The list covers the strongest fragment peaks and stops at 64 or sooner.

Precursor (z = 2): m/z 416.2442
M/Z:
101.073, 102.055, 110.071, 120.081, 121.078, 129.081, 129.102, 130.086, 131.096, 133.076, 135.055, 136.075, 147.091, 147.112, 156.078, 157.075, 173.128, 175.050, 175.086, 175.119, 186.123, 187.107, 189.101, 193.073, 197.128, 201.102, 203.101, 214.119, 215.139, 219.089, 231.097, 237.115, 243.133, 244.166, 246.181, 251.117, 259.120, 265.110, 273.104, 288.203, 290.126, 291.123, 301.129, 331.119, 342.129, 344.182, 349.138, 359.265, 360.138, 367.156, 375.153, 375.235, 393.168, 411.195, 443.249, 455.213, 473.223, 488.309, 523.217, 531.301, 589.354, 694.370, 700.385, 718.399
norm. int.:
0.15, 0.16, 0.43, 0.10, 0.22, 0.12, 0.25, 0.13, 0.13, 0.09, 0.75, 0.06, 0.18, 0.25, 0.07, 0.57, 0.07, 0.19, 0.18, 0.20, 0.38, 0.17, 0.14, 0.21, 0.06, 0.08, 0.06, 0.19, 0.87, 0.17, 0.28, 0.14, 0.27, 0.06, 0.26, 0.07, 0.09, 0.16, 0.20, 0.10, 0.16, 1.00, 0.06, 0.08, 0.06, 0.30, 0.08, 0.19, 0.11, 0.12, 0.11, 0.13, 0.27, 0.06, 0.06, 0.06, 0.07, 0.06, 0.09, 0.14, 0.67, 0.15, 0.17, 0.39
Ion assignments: immonium E (102.055), y1-18 (129.102), y1-17 (130.086), y1 (147.112), a2 (215.139), b2 (243.133), y2 (246.181), ETE-18 internal (342.129), b3 (344.182), y3 (359.265), ETE internal (360.138), TEIV internal (443.249), b4-18 (455.213), b4 (473.223), y4 (488.309), y5 (589.354), y6-18 (700.385), y6 (718.399)
Hits:
- LETEIVK: 0.99
Mods: none
Elemental formula: C37H66N8O13
Error: -1.3 ppm
Bonds covered: 6 of 6
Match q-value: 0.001

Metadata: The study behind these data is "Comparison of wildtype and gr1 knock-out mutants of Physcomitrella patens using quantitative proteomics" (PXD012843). Species sampled: Physcomitrium patens. The sample: material: protonema; treatment: low light; mixed genotypes: wild type background (plastid roGFP2 sensor line) and gr1 knockout. Cleavage enzyme: trypsin. MS/MS on Q Exactive, fragmentation by HCD.